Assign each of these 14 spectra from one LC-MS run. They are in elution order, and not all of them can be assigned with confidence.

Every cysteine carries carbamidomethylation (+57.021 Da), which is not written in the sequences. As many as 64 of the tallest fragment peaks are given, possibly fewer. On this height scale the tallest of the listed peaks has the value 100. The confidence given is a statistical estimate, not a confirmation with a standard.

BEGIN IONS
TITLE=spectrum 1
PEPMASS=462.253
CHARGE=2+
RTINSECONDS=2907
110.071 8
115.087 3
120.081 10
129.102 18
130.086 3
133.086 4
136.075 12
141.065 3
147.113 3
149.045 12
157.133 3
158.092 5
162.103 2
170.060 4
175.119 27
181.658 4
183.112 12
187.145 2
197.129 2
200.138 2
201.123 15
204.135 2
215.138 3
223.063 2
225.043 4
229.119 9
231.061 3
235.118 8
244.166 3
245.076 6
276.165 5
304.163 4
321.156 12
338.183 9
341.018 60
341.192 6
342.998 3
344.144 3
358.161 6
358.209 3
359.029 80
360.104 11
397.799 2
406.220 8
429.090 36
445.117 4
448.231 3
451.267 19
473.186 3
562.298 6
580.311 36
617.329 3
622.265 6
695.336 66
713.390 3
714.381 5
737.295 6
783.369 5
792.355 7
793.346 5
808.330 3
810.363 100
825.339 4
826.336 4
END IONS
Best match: (+42.01)-APVYLYR
Match confidence: 0.65
Peak annotations: imm. Y 136.075 | y1-17 158.092 | y1 175.119 | a2 183.112 | y2-17 321.156 | y2 338.183 | y3 451.267 | y5 713.390
Likely co-fragmented peptide: IDDELYR, charge 2, m/z 462.23; its peaks: b2 229.119 | b3 344.144 | b4 473.186 | y4 580.311 | y5 695.336 | y6 810.363

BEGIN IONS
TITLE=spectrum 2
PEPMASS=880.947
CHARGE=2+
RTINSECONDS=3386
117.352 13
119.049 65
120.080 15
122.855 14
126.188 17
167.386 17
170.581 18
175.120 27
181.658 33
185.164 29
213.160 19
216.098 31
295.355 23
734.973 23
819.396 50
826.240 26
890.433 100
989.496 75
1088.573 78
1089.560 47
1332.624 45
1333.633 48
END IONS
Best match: no reliable match

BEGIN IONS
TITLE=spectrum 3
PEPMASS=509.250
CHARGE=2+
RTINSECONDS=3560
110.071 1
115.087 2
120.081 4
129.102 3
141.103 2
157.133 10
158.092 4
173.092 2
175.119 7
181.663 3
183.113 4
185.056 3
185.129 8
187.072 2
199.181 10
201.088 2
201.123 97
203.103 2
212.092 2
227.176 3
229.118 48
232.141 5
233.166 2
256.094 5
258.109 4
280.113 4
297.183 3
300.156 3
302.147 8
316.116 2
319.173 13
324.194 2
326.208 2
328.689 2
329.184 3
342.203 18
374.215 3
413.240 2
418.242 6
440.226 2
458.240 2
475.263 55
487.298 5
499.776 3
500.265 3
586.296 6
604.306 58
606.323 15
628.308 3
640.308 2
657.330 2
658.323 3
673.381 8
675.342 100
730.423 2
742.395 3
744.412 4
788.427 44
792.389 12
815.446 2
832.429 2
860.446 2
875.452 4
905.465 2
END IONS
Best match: unidentified
Several fragments fit a peptide of similar m/z: DLLAEGVSGR, charge 2, m/z 508.77; its peaks: y1 175.119 | b2 229.118 | y2 232.141 | y3 319.173 | b3 342.203 | b4 413.240 | y4 418.242 | y5 475.263 | y6 604.306 | y7 675.342 | y8 788.427

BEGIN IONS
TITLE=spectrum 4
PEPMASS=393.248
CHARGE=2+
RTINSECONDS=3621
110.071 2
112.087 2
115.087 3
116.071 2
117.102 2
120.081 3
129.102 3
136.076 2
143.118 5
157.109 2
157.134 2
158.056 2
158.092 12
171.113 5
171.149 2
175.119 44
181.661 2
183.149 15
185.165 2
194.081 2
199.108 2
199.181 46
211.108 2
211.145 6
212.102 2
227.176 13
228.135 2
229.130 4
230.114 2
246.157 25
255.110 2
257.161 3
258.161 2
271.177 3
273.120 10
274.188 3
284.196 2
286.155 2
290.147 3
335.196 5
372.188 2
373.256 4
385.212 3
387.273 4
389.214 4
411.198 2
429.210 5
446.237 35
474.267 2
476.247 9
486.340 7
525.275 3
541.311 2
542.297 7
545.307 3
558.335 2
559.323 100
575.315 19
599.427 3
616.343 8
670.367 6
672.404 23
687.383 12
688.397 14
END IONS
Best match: ILLGVDR
Match confidence: 0.65
Alternative assignments: LIIGVDR (confidence 0.30)
Leucine and isoleucine cannot be told apart here.
Peak annotations (top candidate): imm. R-17 112.087 | internal LG-28 143.118 | y1-18 157.109 | y1-17 158.092 | internal LG 171.113 | y1 175.119 | a2 199.181 | b2 227.176 | y2-17 273.120 | internal LLG 284.196 | y2 290.147 | y3-17 372.188 | internal LGVD 385.212 | y3 389.214 | y4-17 429.210 | y4 446.237 | y5-18 541.311 | y5-17 542.297 | y5 559.323 | y6 672.404

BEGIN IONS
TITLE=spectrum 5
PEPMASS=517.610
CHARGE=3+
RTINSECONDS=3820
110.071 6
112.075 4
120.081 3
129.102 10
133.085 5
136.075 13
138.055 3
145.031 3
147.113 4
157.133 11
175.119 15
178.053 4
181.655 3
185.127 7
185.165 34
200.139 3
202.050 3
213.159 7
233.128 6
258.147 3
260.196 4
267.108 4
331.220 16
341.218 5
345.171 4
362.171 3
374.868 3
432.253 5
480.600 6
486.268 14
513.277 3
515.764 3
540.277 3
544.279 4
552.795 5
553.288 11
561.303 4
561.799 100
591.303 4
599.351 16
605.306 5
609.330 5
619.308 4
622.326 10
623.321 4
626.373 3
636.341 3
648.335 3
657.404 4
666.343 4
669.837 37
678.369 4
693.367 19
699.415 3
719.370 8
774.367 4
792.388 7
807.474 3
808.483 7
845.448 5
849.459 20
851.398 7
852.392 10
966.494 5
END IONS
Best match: unknown

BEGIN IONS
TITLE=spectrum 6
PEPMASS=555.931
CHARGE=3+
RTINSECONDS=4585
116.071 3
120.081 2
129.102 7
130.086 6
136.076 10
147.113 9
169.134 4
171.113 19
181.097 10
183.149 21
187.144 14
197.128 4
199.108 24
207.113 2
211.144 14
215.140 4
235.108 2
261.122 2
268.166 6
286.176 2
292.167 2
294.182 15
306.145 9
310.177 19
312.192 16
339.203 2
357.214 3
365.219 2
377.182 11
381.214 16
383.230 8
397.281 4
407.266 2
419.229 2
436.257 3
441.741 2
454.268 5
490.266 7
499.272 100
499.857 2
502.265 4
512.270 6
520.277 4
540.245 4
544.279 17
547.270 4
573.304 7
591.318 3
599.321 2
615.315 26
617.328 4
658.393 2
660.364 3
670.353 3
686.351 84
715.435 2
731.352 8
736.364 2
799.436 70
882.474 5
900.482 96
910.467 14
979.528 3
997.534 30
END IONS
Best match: no reliable match
Several fragments fit a peptide of similar m/z: LPTIAAYAYK, charge 2, m/z 555.81; its peaks: y1 147.113 | b2 211.144 | y2 310.177 | b3 312.192 | y3 381.214 | y4 544.279 | y5 615.315 | y6 686.351 | y7 799.436 | y8 900.482 | y9 997.534

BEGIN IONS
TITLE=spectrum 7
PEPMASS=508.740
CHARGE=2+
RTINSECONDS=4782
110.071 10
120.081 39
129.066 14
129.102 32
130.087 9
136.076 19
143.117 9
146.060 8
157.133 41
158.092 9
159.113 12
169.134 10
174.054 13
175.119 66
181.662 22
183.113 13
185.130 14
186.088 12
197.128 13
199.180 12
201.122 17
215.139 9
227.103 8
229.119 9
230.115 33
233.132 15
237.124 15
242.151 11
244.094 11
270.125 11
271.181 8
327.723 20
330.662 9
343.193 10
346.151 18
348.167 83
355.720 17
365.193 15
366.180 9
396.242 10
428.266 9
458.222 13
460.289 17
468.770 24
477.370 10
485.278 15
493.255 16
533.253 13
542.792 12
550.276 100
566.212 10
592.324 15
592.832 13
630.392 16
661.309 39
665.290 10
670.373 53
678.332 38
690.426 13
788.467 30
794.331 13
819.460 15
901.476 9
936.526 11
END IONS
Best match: none found

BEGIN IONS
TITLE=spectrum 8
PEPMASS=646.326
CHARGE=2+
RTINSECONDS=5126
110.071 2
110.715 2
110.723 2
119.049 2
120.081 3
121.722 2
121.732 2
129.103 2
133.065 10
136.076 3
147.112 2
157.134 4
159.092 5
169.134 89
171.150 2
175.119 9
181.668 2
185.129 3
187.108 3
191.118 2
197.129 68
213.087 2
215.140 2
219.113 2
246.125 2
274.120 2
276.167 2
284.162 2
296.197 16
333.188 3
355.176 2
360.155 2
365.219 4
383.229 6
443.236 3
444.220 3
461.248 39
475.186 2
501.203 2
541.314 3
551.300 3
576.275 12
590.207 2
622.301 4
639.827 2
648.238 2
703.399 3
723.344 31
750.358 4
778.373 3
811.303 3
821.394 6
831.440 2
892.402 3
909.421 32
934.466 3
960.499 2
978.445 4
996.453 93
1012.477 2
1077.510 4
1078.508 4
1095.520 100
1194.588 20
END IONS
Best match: no peptide assigned

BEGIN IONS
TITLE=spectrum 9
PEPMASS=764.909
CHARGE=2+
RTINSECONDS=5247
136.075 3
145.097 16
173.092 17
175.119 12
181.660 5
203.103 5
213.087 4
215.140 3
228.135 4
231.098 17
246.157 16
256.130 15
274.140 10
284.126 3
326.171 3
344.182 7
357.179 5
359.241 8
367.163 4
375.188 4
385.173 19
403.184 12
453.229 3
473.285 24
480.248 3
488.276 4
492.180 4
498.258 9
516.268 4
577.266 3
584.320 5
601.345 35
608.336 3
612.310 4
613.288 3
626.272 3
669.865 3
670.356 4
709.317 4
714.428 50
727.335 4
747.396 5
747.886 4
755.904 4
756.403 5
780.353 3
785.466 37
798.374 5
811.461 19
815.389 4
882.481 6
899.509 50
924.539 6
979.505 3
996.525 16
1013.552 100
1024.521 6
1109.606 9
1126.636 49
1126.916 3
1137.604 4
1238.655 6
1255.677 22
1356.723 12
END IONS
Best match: unknown

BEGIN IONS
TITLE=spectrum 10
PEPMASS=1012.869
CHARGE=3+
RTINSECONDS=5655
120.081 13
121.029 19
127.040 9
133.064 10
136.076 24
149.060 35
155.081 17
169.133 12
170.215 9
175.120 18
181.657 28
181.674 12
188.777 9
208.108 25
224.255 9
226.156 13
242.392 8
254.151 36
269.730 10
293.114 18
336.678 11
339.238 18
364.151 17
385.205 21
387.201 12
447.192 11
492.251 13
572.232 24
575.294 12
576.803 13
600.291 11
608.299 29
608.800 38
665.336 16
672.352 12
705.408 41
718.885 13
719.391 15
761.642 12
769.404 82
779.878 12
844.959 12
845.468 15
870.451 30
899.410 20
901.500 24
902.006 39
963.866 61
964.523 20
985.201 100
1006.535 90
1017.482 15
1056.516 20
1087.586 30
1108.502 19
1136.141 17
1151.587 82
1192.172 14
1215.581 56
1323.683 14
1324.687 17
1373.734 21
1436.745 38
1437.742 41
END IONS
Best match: unknown

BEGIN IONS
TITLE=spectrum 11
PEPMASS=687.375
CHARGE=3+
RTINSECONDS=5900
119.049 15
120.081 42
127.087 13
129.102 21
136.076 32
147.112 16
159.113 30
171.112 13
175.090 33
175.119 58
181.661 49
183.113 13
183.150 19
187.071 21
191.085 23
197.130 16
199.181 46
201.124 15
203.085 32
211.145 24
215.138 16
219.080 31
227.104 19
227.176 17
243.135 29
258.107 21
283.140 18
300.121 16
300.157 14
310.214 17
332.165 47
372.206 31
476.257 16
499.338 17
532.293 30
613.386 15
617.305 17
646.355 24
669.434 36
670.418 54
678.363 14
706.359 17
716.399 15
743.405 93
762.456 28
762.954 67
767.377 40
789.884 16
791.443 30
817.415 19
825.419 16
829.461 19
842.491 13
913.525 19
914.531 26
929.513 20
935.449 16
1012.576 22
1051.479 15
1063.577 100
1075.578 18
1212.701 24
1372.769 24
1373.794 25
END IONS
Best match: M(+15.99)AIEAGVPIVPHIVWGAQR
Match confidence: 0.50
Peak annotations: y1 175.119 | a2 191.085 | b2 219.080 | internal EAG 258.107 | internal VPI 310.214 | b3 332.165 | y9^2+ 532.293 | y5 617.305 | b8-18 767.377 | y7 829.461 | y9 1063.577 | y12 1372.769

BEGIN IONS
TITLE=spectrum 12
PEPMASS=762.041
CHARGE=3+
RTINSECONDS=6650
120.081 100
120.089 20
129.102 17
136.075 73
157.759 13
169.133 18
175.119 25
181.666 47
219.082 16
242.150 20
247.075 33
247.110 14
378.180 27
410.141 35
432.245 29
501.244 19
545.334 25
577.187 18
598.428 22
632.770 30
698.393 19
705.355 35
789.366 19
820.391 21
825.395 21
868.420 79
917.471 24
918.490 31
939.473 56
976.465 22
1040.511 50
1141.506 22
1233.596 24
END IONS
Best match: no peptide assigned

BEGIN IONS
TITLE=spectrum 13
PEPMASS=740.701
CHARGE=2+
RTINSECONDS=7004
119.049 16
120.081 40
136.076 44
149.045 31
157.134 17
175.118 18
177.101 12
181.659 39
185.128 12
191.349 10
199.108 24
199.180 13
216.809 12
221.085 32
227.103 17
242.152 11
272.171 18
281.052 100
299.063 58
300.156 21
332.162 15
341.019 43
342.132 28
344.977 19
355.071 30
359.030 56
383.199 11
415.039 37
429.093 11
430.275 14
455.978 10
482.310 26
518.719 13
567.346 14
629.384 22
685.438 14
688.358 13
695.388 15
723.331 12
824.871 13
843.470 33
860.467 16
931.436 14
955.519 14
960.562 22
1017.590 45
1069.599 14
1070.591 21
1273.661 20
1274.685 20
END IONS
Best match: none found

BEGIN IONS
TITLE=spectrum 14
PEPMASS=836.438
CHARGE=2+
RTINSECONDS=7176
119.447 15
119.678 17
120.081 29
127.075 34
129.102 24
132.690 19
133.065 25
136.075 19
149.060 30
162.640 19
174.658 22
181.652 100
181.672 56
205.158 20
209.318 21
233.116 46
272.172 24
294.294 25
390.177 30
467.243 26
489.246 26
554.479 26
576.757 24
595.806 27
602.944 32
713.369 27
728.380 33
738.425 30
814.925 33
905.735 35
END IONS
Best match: none found

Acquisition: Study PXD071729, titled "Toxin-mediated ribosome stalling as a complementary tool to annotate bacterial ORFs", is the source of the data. Biological source: Mycobacterium tuberculosis H37Rv. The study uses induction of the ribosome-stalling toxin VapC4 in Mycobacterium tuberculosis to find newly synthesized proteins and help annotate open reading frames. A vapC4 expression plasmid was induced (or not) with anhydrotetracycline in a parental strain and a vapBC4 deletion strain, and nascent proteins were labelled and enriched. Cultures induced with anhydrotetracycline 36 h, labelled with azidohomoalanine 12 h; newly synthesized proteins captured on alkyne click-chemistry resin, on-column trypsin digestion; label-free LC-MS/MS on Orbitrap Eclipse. Proteins were cut into peptides with trypsin. Analysis was carried out on Orbitrap Eclipse.